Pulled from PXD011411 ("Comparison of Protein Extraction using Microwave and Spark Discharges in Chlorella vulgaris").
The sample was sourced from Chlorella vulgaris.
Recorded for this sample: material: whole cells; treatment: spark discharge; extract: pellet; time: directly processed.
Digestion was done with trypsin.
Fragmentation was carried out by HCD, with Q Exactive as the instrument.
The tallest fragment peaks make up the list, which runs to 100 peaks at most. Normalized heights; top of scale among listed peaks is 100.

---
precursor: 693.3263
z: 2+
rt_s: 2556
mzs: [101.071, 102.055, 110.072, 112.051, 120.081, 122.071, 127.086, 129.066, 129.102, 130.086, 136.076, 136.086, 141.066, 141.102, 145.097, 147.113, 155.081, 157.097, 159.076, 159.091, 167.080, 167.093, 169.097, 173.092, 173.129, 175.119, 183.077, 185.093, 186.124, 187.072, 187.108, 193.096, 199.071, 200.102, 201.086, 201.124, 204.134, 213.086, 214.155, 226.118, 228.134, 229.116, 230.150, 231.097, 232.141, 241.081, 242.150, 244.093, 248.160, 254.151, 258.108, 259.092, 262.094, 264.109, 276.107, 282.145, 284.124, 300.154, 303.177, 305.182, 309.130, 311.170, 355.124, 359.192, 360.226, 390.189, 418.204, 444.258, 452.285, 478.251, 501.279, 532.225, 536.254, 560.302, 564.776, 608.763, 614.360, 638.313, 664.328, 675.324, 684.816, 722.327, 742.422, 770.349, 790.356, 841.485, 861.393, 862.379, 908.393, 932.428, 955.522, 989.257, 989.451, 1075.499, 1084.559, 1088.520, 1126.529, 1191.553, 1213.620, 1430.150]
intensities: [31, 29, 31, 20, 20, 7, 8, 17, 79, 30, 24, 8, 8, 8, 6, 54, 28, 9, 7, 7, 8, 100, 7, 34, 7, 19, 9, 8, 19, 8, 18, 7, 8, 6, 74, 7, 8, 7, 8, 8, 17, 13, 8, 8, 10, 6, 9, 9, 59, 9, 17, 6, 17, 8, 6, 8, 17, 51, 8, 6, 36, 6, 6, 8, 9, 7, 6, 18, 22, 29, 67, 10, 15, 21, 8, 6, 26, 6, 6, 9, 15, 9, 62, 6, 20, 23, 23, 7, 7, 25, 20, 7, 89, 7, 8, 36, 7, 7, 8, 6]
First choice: [+57.0215]-HNVQEGWTETK (low); alternatively H[+57.0215]NVQEGWTETK (low)
The peaks do not settle the modification site.
Observed mass: 1384.638 Da
Annotation (first sequence):
imm. Q: 101.071
imm. E: 102.055
imm. H: 110.072
y1-H2O: 129.102
y1-NH3: 130.086
y1: 147.113
imm. W: 159.091
a1: 167.093
y2-H2O: 230.150
y2: 248.160
b2: 309.130
y3-H2O: 359.192
b3-H2O: 390.189
y4: 478.251
b4: 536.254
y5: 664.328
precursor-NH3++: 684.816
b6: 722.327
b7: 908.393
y10: 1191.553